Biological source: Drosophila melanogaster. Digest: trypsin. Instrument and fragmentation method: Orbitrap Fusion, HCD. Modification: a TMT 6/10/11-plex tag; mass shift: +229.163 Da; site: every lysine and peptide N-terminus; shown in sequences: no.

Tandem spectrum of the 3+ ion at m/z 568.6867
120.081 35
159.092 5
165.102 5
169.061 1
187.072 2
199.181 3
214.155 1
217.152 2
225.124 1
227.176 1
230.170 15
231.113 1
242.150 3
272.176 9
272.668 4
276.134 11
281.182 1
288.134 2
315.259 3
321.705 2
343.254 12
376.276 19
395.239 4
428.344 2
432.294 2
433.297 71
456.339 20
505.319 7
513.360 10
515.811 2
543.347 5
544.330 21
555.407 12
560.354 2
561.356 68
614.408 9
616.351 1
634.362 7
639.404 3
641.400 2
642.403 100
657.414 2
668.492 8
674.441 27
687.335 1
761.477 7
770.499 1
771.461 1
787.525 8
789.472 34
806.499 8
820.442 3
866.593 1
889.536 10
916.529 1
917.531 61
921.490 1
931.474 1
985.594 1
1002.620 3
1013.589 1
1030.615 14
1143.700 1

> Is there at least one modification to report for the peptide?
None.

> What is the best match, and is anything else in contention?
{"LIGEFQLLQGK": "secure"}

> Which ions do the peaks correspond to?
120.08 immonium F, 169.06 internal GE-H2O, 187.07 internal GE, 199.18 internal LL-CO, 214.16 internal QL-CO, 217.15 y2^2+, 227.18 internal LL, 230.17 tag ion, 242.15 internal QL, 272.67 y3-NH3^2+, 276.13 internal FQ, 281.18 y3^2+, 315.26 a1, 343.25 b1, 376.28 y1, 428.34 a2, 433.30 y2, 456.34 b2, 513.36 b3, 543.35 y3-H2O, 544.33 y3-NH3, 561.36 y3, 614.41 a4, 616.35 y9-NH3^2+, 642.40 b4, 657.41 y4-NH3, 674.44 y4, 761.48 a5, 770.50 y5-NH3, 771.46 b5-H2O, 787.53 y5, 789.47 b5, 889.54 a6, 917.53 b6, 1002.62 a7, 1013.59 b7-NH3, 1030.62 b7, 1143.70 b8

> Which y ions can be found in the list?
y1, y2, y3, y4 and y5.

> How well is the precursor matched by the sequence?
-0.3 ppm, based on a calculated m/z of 568.6869.

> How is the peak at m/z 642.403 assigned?
m/z 642.403 is assigned as b4, that is, the first 4 residues (LIGE), charge 1+.

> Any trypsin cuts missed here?
No, none.